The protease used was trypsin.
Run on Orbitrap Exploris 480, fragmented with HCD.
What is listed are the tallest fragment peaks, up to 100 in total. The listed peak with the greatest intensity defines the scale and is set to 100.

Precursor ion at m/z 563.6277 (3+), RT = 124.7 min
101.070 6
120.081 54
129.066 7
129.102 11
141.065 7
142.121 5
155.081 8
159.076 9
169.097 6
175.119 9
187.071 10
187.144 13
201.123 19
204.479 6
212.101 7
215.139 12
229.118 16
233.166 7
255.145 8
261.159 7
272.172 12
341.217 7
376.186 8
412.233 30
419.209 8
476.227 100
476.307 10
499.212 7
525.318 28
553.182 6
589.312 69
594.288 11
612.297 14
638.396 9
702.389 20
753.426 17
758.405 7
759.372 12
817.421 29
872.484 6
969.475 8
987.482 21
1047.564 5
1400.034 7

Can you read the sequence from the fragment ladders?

At charge 3+, a precursor m/z of 563.6277 gives a neutral mass of 1687.861 Da.

Reading from the C-terminal end, the y series starts at water plus a proton (19.018):
y1 175.119: +156.101 = R
y2 272.172: +97.053 = P
y3 419.209: +147.037 = M(+15.99)
y4 476.227: +57.018 = G
y5 589.312: +113.085 = L/I
y6 702.389: +113.077 = L/I
y7 817.421: +115.032 = D
Subtracting the last y ion from MH+: 871.45 = an unread stretch

b series (read from the N-terminus; start 1.007, a proton):
b? 187.071: +186.064 = a gap that may be W, or A + D, or E + G (this step gives no order)
b? 499.212: +312.141 = an unread stretch
b? 612.297: +113.085 = L/I
b? 759.372: +147.075 = F
b? 987.482: +228.110 = a gap that may be D + L/I, or E + V, or M + P (this step gives no order)

Given the precursor mass, the b ion at 759.372 and the y ion at 817.421 break bonds that are 113.08 apart: L/I

These singly charged ions give only part of the sequence: [gap 186.064][gap 312.141]LFLDLLGM[+15.9949]PR. I and L are not distinguished.

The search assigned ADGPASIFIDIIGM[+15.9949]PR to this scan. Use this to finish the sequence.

- AD: calculated 186.064, observed 186.064
- GPAS: calculated 312.143, observed 312.141
Total: 1687.860 Da calculated, 1687.861 Da from the precursor.

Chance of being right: 99%
Peak assignments: {"175.119": "y1+", "272.172": "y2+", "419.209": "y3+", "476.227": "y4+", "589.312": "y5+", "702.389": "y6+", "817.421": "y7+", "187.071": "b2+", "499.212": "b6+", "612.297": "b7+", "759.372": "b8+", "987.482": "b10+", "255.145": "y2-NH3+", "638.396": "y6-CH4SO+", "753.426": "y7-CH4SO+", "594.288": "b7-H2O+", "969.475": "b10-H2O+", "159.076": "a2+", "155.081": "internal-GP", "169.097": "internal-PA", "201.123": "internal-SI", "229.118": "internal-ID", "233.166": "internal-IF-CO", "261.159": "internal-IF", "376.186": "internal-FID", "120.081": "immonium F"}